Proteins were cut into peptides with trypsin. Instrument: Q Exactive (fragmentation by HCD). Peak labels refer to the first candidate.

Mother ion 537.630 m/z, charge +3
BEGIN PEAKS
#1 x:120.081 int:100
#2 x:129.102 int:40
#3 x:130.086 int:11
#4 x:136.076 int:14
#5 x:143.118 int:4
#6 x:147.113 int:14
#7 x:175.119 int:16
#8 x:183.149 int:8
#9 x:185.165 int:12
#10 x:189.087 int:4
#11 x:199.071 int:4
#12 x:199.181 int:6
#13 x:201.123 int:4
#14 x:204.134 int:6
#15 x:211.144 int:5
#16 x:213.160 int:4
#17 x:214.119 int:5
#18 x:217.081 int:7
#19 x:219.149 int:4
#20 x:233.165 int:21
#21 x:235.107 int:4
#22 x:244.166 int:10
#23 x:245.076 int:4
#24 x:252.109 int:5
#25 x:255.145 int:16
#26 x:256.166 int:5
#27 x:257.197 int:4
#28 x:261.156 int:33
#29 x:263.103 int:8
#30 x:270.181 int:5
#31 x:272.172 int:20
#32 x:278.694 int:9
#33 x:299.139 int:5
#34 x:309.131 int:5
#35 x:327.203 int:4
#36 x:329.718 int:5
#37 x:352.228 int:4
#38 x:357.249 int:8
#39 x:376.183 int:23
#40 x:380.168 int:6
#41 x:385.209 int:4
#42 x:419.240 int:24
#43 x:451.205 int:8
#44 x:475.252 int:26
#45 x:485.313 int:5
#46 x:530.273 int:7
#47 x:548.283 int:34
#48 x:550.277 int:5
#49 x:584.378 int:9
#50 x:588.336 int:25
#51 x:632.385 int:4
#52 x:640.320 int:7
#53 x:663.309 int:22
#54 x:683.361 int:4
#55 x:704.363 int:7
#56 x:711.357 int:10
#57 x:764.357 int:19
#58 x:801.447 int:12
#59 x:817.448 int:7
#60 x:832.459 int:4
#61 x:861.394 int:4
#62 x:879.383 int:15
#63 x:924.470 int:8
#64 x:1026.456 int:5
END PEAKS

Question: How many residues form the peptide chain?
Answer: 18 residues.

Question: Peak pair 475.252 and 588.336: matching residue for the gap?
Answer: The gap equals 113.084 and corresponds to leucine or isoleucine (L/I), which has a residue mass of 113.084.

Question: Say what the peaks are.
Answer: F immonium (120.081) | y1-H2O (129.102) | y1-NH3 (130.086) | y1 (147.113) | internal-VI-CO (185.165) | y2 (204.134) | internal-VI (213.160) | internal-VGG (214.119) | a2 (233.165) | internal-GGH (252.109) | internal-GVI (270.181) | internal-GGHG (309.131) | internal-GGVI (327.203) | y4 (376.183) | internal-IVDG (385.209) | y5 (475.252) | y6 (588.336) | b7 (640.320) | a8 (683.361) | b8 (711.357) | y9 (801.447) | b11 (924.470)

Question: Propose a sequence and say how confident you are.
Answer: FIGGHGAAVGGVIVDGGK [0.90]

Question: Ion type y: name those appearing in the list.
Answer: y1, y2, y4, y5, y6 and y9.

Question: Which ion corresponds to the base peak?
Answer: The ion F immonium gives the peak at m/z 120.081; it corresponds to the immonium ion of phenylalanine.

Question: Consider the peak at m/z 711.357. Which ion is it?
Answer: The peak at m/z 711.357 comes from b8, that is, the first 8 residues (FIGGHGAA), charge 1+.